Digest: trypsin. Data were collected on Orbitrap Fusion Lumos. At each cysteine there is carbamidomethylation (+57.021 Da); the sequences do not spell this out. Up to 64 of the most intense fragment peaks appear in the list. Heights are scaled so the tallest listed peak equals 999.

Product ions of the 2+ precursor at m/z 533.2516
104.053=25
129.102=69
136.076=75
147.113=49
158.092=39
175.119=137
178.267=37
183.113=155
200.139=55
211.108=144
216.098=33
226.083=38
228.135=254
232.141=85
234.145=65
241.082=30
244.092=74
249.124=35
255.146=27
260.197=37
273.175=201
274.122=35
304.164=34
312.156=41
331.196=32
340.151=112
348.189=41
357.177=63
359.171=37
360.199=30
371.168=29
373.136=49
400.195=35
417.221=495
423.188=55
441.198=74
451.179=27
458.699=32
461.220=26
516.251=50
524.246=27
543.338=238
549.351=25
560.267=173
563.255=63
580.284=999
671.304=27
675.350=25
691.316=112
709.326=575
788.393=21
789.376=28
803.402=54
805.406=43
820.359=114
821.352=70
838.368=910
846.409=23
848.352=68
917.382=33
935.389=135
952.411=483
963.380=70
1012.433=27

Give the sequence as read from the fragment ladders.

The precursor has m/z 533.2516 and charge 2+, which gives a neutral mass of 1064.489 Da.

Start at 19.018 (water plus a proton) and follow the y series from the C-terminus:
y1 175.119: +156.101 = R
y2 232.141: +57.022 = G
y3 360.199: +128.058 = Q
y4 417.221: +57.022 = G
y5 580.284: +163.063 = Y
y6 709.326: +129.042 = E
y7 838.368: +129.042 = E
y8 952.411: +114.043 = N
Delta mass, final y ion to intact peptide (MH+): 113.08 = L/I

b series (read from the N-terminus; start 1.007, a proton):
b2 228.135: +227.128 = a gap consistent with A + R, or L/I + N, or Q + V
b3 357.177: +129.042 = E

Calculated mass 1064.489 Da; matched peptide LNEEYGQGR. The ladders do not distinguish L from I.

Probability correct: 0.99
Fragment annotation: {"136.076": "Imm-Y", "158.092": "y1-NH3", "175.119": "y1", "200.139": "a2", "211.108": "b2-NH3", "216.098": "int. NE-CO", "226.083": "int. NE-H2O", "228.135": "b2", "232.141": "y2", "244.092": "int. NE", "340.151": "b3-NH3", "357.177": "b3", "360.199": "y3", "373.136": "int. NEE", "400.195": "y4-NH3", "417.221": "y4", "524.246": "precursor-H2O^2", "563.255": "y5-NH3", "580.284": "y5", "691.316": "y6-H2O", "709.326": "y6", "820.359": "y7-H2O", "838.368": "y7", "935.389": "y8-NH3", "952.411": "y8"}